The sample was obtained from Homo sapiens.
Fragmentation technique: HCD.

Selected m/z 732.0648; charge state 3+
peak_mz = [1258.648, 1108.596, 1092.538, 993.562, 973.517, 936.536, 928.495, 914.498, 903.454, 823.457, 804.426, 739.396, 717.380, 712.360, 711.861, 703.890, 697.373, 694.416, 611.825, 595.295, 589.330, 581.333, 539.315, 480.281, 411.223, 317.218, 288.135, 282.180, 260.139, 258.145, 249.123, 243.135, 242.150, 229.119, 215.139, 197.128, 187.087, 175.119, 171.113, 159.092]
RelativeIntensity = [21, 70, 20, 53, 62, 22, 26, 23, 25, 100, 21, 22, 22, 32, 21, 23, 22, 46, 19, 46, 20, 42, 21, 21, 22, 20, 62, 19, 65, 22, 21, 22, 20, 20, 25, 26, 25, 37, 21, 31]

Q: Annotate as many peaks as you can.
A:
* 823.457 = y7
* 1108.596 = y10
* 260.139 = a2
* 288.135 = b2
* 973.517 = b8
* 993.562 = y9
* 694.416 = y6
* 581.333 = y5
* 159.092 = immonium W
* 197.128 = int. LT-H2O
* 215.139 = int. LT
* 936.536 = y8
* 411.223 = int. PLAE
* 243.135 = int. EI
* 171.113 = int. GI
* 1258.648 = b11
* 480.281 = y4
* 229.119 = int. ID
* 317.218 = y3
* 282.180 = int. PLA

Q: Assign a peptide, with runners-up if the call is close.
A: TWFKPLAEIDGIELTYGIK (0.99)

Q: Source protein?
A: Tenascin (TNC, P24821), residues 822 to 840.